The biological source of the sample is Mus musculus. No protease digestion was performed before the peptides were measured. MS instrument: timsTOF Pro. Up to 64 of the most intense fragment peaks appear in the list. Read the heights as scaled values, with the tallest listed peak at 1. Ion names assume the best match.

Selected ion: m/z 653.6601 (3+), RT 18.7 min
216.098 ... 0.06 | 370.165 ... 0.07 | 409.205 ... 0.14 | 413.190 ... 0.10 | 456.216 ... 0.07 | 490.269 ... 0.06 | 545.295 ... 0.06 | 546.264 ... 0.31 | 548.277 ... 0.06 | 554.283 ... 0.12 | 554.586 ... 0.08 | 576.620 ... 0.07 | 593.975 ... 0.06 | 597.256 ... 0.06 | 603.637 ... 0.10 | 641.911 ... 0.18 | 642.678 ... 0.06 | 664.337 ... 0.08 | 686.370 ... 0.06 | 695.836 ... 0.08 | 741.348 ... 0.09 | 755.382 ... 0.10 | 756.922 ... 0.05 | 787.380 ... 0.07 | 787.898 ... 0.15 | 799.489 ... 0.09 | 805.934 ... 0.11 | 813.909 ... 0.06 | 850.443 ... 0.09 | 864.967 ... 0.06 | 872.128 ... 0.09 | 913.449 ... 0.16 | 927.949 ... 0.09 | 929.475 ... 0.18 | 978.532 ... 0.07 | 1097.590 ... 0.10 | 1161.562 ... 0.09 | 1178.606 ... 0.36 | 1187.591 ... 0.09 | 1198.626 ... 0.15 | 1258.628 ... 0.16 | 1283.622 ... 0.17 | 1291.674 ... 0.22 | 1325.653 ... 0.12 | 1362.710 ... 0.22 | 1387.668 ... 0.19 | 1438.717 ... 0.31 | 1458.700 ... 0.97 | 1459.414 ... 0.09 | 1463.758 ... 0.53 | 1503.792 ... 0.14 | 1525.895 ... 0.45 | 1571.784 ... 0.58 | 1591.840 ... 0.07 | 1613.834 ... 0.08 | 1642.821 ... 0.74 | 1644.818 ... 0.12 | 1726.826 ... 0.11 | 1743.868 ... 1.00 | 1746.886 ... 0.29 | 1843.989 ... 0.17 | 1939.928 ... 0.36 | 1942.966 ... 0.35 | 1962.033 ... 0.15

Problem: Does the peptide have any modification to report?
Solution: No, none to report.

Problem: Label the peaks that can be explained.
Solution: {"y3": 409.205, "y4": 546.264, "y9": 1187.591, "y10": 1258.628, "y11": 1387.668, "y12": 1458.700, "y13": 1571.784, "y14": 1642.821, "y14^3+": 548.277, "y15": 1743.868, "b2": 216.098, "y7-17": 913.449}

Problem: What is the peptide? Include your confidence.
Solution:
  NTTAIAEAWARLDHKFD, 99%